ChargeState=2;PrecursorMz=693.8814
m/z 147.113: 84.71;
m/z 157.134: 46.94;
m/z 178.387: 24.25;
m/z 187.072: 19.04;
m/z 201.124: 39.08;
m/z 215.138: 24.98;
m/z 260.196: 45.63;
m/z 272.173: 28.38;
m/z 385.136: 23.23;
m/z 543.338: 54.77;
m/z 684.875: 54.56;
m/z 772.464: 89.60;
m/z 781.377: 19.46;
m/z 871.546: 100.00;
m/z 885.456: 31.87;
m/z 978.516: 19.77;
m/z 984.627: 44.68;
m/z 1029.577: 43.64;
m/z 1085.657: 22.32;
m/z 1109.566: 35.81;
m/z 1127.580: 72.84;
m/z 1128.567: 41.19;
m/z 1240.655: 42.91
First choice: EGDTLVNRIELK (almost certain)
Modified residues: none
Chemical formula: C59H103N17O21
Bonds covered: 8 of 11
Organism: Aequorea victoria
Observed mass: 1385.748 Da
Cleavage: one end was not made by the enzyme
Annotation:
871.546,y7
772.464,y6
147.113,y1
1127.580,b10
543.338,y9²⁺
684.875,p-H2O²⁺
260.196,y2
984.627,y8
1240.655,b11
1109.566,b10-H2O
885.456,b8
215.138,internal-TL
385.136,b4-H2O
1085.657,y9
187.072,b2

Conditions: Organism(s): Mus musculus. The digest was prepared with trypsin. How were the spectra acquired? On Orbitrap Exploris 480, using HCD.